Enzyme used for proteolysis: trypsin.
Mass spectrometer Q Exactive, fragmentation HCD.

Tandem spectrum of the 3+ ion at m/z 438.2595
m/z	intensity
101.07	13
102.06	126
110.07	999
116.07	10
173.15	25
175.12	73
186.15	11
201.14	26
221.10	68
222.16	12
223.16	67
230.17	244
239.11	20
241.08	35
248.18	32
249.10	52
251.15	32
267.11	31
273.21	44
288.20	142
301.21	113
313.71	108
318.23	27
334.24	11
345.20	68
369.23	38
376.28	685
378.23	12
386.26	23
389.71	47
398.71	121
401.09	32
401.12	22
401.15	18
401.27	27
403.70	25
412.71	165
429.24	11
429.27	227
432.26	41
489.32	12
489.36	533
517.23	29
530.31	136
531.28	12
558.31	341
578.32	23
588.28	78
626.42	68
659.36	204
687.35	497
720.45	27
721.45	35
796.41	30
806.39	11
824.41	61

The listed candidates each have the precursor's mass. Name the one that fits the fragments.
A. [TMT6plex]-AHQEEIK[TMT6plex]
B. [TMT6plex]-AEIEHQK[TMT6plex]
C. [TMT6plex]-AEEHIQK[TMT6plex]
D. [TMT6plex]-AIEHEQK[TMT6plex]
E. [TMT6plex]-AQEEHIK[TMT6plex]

E - [TMT6plex]-AQEEHIK[TMT6plex]. Matched b and y ions: 5 for A, 2 for B, 2 for C, 2 for D and 11 for E.

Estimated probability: 98%
Explained peaks:
imm(Q): 101.07
imm(E): 102.06
imm(H): 110.07
int. HI-CO: 223.16
whole tag: 230.17
int. EH-CO: 239.11
int. EH-H2O: 249.10
int. HI: 251.15
int. EH: 267.11
a1: 273.21
b1: 301.21
y3++: 313.71
y4-H2O++: 369.23
y1: 376.28
y4++: 378.23
a2: 401.27
b5-H2O++: 403.70
b5++: 412.71
b2: 429.27
parent-H2O+++: 432.26
y2: 489.36
a3: 530.31
b3: 558.31
y3: 626.42
a4: 659.36
b4: 687.35
a5: 796.41
b5-H2O: 806.39
b5: 824.41